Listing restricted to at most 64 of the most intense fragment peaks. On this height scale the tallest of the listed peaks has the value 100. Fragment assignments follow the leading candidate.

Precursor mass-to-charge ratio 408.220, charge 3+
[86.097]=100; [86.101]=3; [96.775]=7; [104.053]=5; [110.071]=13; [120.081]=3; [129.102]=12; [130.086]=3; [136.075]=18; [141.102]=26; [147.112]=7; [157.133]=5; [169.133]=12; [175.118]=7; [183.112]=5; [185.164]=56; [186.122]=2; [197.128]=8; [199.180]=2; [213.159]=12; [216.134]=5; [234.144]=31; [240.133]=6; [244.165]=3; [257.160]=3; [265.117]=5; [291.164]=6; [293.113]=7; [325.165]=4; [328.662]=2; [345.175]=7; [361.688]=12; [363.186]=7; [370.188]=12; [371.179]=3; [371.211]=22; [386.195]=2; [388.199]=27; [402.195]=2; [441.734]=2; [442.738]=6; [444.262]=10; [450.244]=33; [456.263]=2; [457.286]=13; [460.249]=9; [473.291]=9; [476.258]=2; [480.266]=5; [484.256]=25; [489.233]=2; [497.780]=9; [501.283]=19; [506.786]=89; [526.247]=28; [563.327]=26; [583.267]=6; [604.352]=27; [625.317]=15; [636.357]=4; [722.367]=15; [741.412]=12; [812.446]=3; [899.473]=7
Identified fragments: 86.097 -> immonium L/I, 104.053 -> immonium M, 120.081 -> b2-H2O++, 129.102 -> y1-H2O, 130.086 -> y1-NH3, 136.075 -> immonium Y, 147.112 -> y1, 169.133 -> int PV-CO, 186.122 -> b1, 197.128 -> int PV, 216.134 -> y2-H2O, 234.144 -> y2, 240.133 -> b2-NH3, 257.160 -> b2, 265.117 -> int YE-CO, 293.113 -> int YE, 345.175 -> y3-H2O, 361.688 -> y6++, 363.186 -> y3, 370.188 -> b3-H2O, 388.199 -> b3, 473.291 -> a4, 484.256 -> b4-NH3, 489.233 -> int PVYE, 501.283 -> b4, 526.247 -> y4, 625.317 -> y5, 722.367 -> y6
Assignment: [+57.0215]-KAMLPVYESK (0.75); or K[+57.0215]AMLPVYESK (0.15)
Neutral mass: 1221.638 Da

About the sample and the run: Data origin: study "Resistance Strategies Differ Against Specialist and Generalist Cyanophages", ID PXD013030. Conditions of this sample: organism: Synechococcus; treatment: cyanophage infection. Proteolysis was carried out with trypsin. Fragmentation by HCD; spectra measured on Q Exactive.